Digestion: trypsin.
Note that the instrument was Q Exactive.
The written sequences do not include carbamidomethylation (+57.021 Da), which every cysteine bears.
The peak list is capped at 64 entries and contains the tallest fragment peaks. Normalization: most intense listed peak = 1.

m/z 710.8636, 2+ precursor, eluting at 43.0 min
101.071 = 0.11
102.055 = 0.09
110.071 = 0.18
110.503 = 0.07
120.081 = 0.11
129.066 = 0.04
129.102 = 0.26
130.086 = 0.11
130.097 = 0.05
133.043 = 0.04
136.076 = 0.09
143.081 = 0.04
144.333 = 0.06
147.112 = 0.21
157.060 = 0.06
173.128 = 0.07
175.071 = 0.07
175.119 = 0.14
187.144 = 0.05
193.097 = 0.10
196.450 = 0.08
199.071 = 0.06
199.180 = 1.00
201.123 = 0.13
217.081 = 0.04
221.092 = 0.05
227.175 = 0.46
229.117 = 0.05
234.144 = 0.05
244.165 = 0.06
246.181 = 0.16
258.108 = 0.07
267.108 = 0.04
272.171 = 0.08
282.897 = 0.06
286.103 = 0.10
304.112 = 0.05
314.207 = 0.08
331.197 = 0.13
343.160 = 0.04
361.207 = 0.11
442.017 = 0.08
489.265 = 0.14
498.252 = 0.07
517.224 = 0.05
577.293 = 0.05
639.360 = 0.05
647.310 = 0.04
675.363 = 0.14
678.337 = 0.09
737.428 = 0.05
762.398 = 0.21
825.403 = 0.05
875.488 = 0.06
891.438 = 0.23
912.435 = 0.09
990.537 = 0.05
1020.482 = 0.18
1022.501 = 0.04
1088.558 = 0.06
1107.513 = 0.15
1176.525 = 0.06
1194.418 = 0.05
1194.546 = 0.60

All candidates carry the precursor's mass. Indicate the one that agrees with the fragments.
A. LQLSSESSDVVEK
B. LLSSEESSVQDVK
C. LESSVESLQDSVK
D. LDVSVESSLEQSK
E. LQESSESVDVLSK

(B)
b and y ions that find a matching peak: 1 for A, 12 for B, 2 for C, 3 for D and 2 for E.

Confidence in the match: near certain, 99%
Labelled peaks: 147.112 y1; 246.181 y2; 361.207 y3; 489.265 y4; 675.363 y6; 762.398 y7; 891.438 y8; 1020.482 y9; 1107.513 y10; 1194.546 y11; 227.175 b2; 314.207 b3; 129.102 y1-H2O; 130.086 y1-NH3; 1176.525 y11-H2O; 199.180 a2; 157.060 int. SS-H2O; 173.128 int. LS-CO; 175.071 int. SS; 199.071 int. SE-H2O; 201.123 int. LS; 217.081 int. SE; 286.103 int. SSE-H2O; 304.112 int. SSE; 343.160 int. VQD; 101.071 immonium Q; 102.055 immonium E